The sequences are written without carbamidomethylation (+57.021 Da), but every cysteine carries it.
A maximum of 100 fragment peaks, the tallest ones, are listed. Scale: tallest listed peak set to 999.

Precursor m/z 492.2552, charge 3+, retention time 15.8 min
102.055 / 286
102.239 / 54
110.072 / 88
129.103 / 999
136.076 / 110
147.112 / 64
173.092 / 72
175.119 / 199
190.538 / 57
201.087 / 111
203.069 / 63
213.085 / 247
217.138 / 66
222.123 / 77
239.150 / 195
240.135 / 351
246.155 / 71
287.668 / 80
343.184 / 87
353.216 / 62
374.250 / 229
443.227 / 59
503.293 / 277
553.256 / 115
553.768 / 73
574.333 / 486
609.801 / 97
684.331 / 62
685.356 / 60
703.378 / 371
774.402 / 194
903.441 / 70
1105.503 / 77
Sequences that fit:
1) QKISDEAEAEKAR, probability 99%
Modified residues: none; Calculated mass: 1473.7423 Da; Mass error: +1.0 ppm; Bonds covered: 10 of 12; Measured neutral mass: 1473.744 Da
Assignments: 175.119 is y1, 246.155 is y2, 374.250 is y3, 503.293 is y4, 574.333 is y5, 287.668 is y5 2+, 703.378 is y6, 774.402 is y7, 903.441 is y8, 1105.503 is y10, 553.256 is y10 2+, 609.801 is y11 2+, 685.356 is y6-H2O, 343.184 is y6-H2O 2+, 443.227 is y8-H2O 2+, 239.150 is b2-H2O, 240.135 is b2-NH3, 353.216 is b3-NH3, 684.331 is b6-NH3, 173.092 is internal EA-CO, 201.087 is internal EA, 102.055 is E immonium

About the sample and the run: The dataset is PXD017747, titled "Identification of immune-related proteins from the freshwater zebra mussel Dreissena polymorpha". Sample organism: Dreissena polymorpha. The protease here was trypsin. For these measurements the instrument was Q Exactive HF.